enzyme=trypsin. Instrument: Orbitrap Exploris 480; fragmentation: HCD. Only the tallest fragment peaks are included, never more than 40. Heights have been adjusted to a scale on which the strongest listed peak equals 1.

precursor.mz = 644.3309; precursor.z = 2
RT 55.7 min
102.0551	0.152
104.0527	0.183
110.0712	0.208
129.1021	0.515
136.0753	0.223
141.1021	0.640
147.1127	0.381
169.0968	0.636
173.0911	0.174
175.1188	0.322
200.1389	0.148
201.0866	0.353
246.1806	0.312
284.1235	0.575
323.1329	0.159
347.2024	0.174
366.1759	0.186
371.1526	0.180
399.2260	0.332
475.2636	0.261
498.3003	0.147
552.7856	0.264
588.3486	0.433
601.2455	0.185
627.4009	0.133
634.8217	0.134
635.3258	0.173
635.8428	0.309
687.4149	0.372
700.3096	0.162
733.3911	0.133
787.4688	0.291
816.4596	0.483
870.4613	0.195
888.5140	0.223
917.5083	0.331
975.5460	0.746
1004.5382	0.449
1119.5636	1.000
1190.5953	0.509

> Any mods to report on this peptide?
None.

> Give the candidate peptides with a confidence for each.
PADSTEVLQATR
Probability correct: 0.99

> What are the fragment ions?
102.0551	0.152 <immonium E>
104.0527	0.183 <?>
110.0712	0.208 <?>
129.1021	0.515 <?>
136.0753	0.223 <?>
141.1021	0.640 <a(2)>
147.1127	0.381 <?>
169.0968	0.636 <b(2)>
173.0911	0.174 <AT internal>
175.1188	0.322 <y(1)>
200.1389	0.148 <?>
201.0866	0.353 <?>
246.1806	0.312 <?>
284.1235	0.575 <b(3)>
323.1329	0.159 <?>
347.2024	0.174 <y(3)>
366.1759	0.186 <?>
371.1526	0.180 <b(4)>
399.2260	0.332 <?>
475.2636	0.261 <y(4)>
498.3003	0.147 <?>
552.7856	0.264 <?>
588.3486	0.433 <y(5)>
601.2455	0.185 <b(6)>
627.4009	0.133 <?>
634.8217	0.134 <?>
635.3258	0.173 <parent-H2O++>
635.8428	0.309 <?>
687.4149	0.372 <y(6)>
700.3096	0.162 <b(7)>
733.3911	0.133 <?>
787.4688	0.291 <?>
816.4596	0.483 <y(7)>
870.4613	0.195 <?>
888.5140	0.223 <?>
917.5083	0.331 <y(8)>
975.5460	0.746 <?>
1004.5382	0.449 <y(9)>
1119.5636	1.000 <y(10)>
1190.5953	0.509 <y(11)>